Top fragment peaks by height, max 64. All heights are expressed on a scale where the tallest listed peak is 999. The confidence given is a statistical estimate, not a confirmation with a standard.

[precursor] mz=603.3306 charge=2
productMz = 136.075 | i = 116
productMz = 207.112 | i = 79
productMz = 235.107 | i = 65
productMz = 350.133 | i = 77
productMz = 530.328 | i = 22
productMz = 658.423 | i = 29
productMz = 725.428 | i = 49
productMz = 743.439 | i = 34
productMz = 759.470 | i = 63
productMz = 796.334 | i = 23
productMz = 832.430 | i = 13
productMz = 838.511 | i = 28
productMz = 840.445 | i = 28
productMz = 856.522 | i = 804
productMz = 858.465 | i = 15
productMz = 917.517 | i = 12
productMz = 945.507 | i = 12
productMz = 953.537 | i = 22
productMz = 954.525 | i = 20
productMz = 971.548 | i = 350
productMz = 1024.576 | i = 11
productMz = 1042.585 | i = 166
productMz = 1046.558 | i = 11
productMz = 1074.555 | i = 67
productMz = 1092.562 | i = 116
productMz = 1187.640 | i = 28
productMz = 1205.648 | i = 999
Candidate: YADPTKRLEL
Posterior probability: 99%
Modified residues: none; Monoisotopic mass: 1204.6452 Da; Mass error: +1.2 ppm; Matched intensity: 93%; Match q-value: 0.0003; Source protein: General transcription factor 3C polypeptide 5 (GTF3C5, Q9Y5Q8); Stretches of unproven order: none
Fragment annotation:
| m/z | ion |
|---|---|
| 1205.65 | precursor |
| 856.52 | y(7) |
| 971.55 | y(8) |
| 1042.59 | y(9) |
| 136.08 | immonium Y |
| 207.11 | a(2) |
| 350.13 | b(3) |
| 1074.56 | b(9) |
| 235.11 | b(2) |
| 759.47 | y(6) |
| 725.43 | PTKRLE internal |
| 658.42 | y(5) |
| 838.51 | y(7)-H2O |
| 953.54 | y(8)-H2O |
| 530.33 | y(4) |
| 954.53 | y(8)-NH3 |
| 832.43 | b(7) |
| 945.51 | b(8) |
| 917.52 | a(8) |
| 1046.56 | a(9) |
| 1024.58 | y(9)-H2O |

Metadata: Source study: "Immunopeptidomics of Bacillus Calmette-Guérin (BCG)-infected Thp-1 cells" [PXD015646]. Sample details: organism: Homo sapiens infected with Mycobacterium bovis BCG; strain: THP-1; material: macrophage-like cells (PMA-differentiated); treatment: infection with BCG-GFP; extract: HLA class I-bound peptides (W6/32 immunoprecipitation); fraction: pooled odd HPLC fractions. There was no protease digestion in this experiment. Run on Orbitrap Fusion Lumos.